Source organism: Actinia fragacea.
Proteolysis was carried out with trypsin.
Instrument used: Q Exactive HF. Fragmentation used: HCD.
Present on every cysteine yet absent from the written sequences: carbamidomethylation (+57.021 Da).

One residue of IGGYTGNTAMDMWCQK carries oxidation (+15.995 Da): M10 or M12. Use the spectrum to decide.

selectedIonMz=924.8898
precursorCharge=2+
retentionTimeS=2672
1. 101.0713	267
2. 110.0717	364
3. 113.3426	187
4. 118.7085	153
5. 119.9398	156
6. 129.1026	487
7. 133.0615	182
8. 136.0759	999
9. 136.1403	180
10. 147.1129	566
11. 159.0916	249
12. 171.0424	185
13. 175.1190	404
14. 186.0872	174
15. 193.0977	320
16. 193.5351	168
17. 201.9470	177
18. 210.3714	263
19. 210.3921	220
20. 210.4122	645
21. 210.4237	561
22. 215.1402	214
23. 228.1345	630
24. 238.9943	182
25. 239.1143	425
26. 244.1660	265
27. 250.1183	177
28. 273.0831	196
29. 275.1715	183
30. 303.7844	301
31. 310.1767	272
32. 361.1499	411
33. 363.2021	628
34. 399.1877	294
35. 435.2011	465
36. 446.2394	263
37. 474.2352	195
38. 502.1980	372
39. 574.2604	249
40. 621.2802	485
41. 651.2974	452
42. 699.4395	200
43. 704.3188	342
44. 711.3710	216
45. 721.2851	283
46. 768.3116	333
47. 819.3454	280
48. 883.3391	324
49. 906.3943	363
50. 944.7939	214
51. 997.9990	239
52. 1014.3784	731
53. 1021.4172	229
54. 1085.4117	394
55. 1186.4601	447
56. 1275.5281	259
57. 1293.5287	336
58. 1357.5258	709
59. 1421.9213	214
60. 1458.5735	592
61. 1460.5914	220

The assignment to M12 agrees with y5+ at 768.3116 and y6+ at 883.3391, while the assignment to M10 does not. M12 is the modified position, so the peptide reads IGGYTGNTAMDM(ox)WCQK.

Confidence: near certain, 99%
Peak labels:
ion	m/z
immonium Y	136.08
y7+	1014.38
y11+	1357.53
b3+	228.13
y12+	1458.57
y1+	147.11
y1-H2O+	129.10
y4+	621.28
y3+	435.20
y9+	1186.46
y8+	1085.41
y5-CH4SO+	704.32
y11-CH4SO+	1293.53
y5+	768.31
y6+	883.34
y12-NH3++	721.29
y6-CH4SO+	819.35
immonium Q	101.07
immonium W	159.09
y8-CH4SO+	1021.42
b5-H2O+	474.24
y2+	275.17